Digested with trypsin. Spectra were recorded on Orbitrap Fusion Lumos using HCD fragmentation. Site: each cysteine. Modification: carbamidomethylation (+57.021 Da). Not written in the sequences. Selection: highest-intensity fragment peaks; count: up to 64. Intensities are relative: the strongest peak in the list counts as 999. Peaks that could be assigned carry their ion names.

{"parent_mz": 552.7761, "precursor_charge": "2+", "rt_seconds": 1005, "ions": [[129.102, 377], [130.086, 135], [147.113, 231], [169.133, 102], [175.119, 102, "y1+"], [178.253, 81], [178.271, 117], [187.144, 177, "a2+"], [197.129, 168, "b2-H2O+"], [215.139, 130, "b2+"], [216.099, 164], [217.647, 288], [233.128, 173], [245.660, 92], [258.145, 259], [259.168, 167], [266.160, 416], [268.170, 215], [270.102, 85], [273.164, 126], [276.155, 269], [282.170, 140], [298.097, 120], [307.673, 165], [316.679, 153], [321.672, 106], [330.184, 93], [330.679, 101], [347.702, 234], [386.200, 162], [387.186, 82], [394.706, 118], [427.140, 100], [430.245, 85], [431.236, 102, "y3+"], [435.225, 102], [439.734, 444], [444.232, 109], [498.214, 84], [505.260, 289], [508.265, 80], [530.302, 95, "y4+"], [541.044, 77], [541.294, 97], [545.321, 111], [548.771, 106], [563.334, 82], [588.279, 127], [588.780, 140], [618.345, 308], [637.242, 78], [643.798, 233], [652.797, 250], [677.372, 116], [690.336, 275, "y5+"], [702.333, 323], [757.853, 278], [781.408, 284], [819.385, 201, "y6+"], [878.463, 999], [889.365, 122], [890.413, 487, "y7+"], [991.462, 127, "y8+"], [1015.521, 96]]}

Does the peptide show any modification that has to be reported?
Nope.

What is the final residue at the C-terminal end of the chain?
Residue: arginine (R).

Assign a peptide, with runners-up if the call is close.
1. LTAECVQQR | confident
Looks chimeric with: HKPVTNQVECHPYLTQEK, charge 4, m/z 552.78; its peaks: y1+ 147.113, b2+ 266.160, y2+ 276.155, y4+ 505.260, b5+ 563.334, y5+ 618.345, b6+ 677.372, y6+ 781.408, y7+ 878.463, y8+ 1015.521